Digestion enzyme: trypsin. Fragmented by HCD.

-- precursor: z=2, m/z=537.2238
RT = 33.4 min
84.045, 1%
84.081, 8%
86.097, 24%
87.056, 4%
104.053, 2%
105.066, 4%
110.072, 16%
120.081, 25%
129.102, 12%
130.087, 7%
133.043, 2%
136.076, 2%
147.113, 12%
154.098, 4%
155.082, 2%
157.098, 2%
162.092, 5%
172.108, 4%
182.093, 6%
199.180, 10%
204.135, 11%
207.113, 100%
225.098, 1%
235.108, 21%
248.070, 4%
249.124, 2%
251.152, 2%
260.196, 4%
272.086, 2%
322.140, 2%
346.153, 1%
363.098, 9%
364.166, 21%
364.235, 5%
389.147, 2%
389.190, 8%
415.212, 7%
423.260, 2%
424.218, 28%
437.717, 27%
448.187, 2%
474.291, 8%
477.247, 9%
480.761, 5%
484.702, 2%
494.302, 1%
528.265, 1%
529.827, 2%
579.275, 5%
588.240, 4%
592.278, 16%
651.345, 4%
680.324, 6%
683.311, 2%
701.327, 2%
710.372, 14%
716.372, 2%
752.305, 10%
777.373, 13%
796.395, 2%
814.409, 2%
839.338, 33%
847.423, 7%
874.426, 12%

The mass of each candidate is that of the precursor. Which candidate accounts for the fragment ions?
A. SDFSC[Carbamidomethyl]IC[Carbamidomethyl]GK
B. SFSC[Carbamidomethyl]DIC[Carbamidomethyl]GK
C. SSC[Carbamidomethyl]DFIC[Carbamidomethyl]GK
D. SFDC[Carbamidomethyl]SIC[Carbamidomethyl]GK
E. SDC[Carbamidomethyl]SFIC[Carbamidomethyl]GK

The peptide is SFSC[Carbamidomethyl]DIC[Carbamidomethyl]GK (B).

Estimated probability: 99%
Explained peaks: 84.081 -> immonium K-NH3, 86.097 -> immonium L/I, 120.081 -> immonium F, 129.102 -> y1-H2O, 130.087 -> y1-NH3, 133.043 -> immonium C(cam), 147.113 -> y1, 204.135 -> y2, 207.113 -> a2, 235.108 -> b2, 248.070 -> internal SC[Carbamidomethyl], 322.140 -> b3, 346.153 -> y3-H2O, 363.098 -> internal SC[Carbamidomethyl]D, 364.166 -> y3, 389.147 -> internal C[Carbamidomethyl]DI, 477.247 -> y4, 484.702 -> y8-H2O++, 592.278 -> y5, 752.305 -> y6, 839.338 -> y7
Apparently also in the isolation window: LLHSEAYLK, 2+, precursor 537.30. Ions: 260.196 -> y2, 364.235 -> b3, 423.260 -> y3, 651.345 -> b6, 710.372 -> y6, 814.409 -> b7